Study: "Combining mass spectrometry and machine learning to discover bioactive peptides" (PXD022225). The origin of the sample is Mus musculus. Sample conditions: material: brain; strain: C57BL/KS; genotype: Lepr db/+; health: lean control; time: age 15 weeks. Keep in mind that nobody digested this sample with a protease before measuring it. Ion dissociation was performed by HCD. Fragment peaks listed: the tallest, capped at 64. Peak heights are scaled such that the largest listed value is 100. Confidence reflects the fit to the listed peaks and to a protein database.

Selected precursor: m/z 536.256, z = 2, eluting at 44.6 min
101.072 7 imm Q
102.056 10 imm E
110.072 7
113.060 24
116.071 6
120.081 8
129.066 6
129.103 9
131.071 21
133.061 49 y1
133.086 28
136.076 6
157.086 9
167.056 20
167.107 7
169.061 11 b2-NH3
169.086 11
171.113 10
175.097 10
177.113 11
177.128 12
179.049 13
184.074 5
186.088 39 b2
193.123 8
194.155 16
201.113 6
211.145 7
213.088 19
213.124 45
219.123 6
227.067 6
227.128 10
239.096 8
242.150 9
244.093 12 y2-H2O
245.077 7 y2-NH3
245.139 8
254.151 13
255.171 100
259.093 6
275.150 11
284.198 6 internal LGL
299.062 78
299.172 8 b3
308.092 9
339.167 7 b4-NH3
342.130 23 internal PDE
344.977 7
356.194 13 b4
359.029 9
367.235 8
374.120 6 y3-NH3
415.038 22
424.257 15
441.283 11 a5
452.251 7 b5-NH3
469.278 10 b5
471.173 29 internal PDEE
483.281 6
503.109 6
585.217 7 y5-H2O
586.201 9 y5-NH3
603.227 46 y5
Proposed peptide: GQLGLPDEEN (very high, 99%)
Chemical formula: C44H70N12O19
Matched intensity: 33%
Order not shown by the fragments: G1-Q2, P6-E9